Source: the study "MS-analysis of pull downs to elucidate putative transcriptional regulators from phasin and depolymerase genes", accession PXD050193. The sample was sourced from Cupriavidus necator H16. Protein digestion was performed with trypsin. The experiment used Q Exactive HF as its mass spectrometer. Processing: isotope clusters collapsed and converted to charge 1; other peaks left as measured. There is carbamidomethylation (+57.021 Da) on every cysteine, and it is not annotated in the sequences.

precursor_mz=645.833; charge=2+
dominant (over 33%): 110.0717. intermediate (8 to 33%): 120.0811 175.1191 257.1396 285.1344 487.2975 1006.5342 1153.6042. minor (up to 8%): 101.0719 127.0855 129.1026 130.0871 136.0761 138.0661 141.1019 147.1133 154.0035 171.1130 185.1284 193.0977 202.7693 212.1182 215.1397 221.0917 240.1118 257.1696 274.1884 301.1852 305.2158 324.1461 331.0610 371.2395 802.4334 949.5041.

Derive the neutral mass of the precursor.
1289.651 Da, which is the difference m/z − 1.00728 multiplied by 2.

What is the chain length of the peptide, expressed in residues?
11 amino acid residues.

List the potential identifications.
HFGFTVDNVVR - 99%

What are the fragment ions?
110.0717	imm. H
120.0811	imm. F
175.1191	y1
257.1396	a2
274.1884	y2
285.1344	b2
324.1461	b3-H2O
487.2975	y4
802.4334	y7
949.5041	y8
1006.5342	y9
1153.6042	y10

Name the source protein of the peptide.
Transketolase (tktA, Q0K6Z9), residues 660 to 670.

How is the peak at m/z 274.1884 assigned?
m/z: 274.1884 | Ion: y2 | Description: the last 2 residues (VR), charge 1+